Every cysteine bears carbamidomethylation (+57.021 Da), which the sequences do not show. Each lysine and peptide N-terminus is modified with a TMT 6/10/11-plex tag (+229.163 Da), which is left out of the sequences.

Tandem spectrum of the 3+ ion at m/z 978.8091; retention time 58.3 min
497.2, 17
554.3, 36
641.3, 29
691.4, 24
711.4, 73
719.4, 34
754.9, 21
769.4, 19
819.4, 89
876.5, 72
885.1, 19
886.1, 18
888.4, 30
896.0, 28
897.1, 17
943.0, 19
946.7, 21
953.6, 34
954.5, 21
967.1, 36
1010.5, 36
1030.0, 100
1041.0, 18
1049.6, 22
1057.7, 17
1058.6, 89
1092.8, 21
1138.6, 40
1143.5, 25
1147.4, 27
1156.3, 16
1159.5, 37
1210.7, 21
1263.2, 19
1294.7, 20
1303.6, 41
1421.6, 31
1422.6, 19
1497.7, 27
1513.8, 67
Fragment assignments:
y5: 497.2
y6: 554.3
y7: 641.3
b5: 691.4
y16++: 711.4
y17++: 754.9
y9: 769.4
b6: 819.4
b7: 876.5
y20++: 888.4
y11: 953.6
y11 13C: 954.5
y12: 1010.5
y23++: 1030.0
y24-H2O++: 1049.6
y24++: 1058.6
y13: 1138.6
b23++: 1147.4
b10: 1159.5
b25-H2O++: 1210.7
b27-H2O++: 1294.7
b27++: 1303.6
y16: 1421.6
y16 13C: 1422.6
b14: 1513.8
Possible identities:
* GFSGLQGP[Oxidation]P[Oxidation]GPP[Oxidation]GSPGEQGPSGASGPAGPR - doubtful
* GFSGLQGPP[Oxidation]GP[Oxidation]P[Oxidation]GSPGEQGPSGASGPAGPR - doubtful
* GFSGLQGPP[Oxidation]GPP[Oxidation]GSP[Oxidation]GEQGPSGASGPAGPR - doubtful
Observed mass: 2933.405 Da

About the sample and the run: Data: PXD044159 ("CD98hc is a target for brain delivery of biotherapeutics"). Species sampled: Homo sapiens. Proteins were subjected to digestion with trypsin. How were the spectra acquired? On Orbitrap Fusion, using CID. The fragment scans are low resolution (about ±0.5 m/z).